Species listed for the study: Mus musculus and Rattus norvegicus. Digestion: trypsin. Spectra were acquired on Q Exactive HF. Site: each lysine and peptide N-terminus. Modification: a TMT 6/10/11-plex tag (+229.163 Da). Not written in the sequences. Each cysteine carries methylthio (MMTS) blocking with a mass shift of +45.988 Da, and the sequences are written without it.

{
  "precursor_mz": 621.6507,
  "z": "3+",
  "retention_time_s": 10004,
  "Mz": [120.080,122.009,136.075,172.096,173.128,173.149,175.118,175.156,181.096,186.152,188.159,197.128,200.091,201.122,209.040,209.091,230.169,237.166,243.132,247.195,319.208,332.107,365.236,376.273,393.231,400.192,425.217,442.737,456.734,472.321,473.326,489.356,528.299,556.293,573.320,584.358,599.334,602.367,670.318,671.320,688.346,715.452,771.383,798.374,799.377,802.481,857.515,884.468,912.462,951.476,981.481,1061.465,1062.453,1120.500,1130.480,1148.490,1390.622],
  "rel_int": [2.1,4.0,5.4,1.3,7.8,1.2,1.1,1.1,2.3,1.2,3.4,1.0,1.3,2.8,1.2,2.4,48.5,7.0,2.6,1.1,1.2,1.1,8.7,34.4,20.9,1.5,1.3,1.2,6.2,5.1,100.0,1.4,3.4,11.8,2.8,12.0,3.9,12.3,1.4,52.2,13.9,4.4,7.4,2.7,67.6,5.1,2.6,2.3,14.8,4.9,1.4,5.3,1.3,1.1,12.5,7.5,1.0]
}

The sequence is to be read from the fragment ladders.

Precursor m/z 621.6507, charge 3+, neutral mass 1861.930 Da.

From the C-terminus, the y series, with water plus one proton (19.018) as its origin:
y1 376.273: +357.255 = K(+229.16)
y2 473.326: +97.053 = P
y3 602.367: +129.041 = E
y4 715.452: +113.085 = L/I
y5 802.481: +87.029 = S
y6 951.476: +148.995 = C(+45.99)
Intact peptide (MH+) less the final y ion: 911.46 = an open gap

Beginning at a proton (1.007), read the b ions from the N-terminus:
b1 393.231: +392.224 = Y with the terminal +229.16
b2 556.293: +163.062 = Y
b3 671.320: +115.027 = D
b4 799.377: +128.057 = Q
b5 912.462: +113.085 = L/I
b6 1061.465: +149.003 = C(+45.99)
b7 1148.490: +87.025 = S
b9 1390.622: +242.132 = a gap (could be E + L/I, in either order)
Delta mass, final b ion to full peptide (MH+ minus water): 454.30 = a gap (could be K(+229.16) + P, in either order)

The peptide YYDQICSIEPK is the match, with a theoretical mass of 1861.936 Da. Caveat: nothing in these steps tells L from I.

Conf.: confident
Peaks accounted for: 136.075 = Y immonium; 173.128 = internal SI-CO; 201.122 = internal SI; 230.169 = cleaved tag; 237.166 = y2^2; 243.132 = internal IE; 365.236 = a1; 376.273 = y1; 393.231 = b1; 473.326 = y2; 528.299 = a2; 556.293 = b2; 584.358 = y3-H2O; 602.367 = y3; 671.320 = b3; 715.452 = y4; 771.383 = a4; 799.377 = b4; 802.481 = y5; 884.468 = a5; 912.462 = b5; 951.476 = y6; 1061.465 = b6; 1120.500 = a7; 1130.480 = b7-H2O; 1148.490 = b7; 1390.622 = b9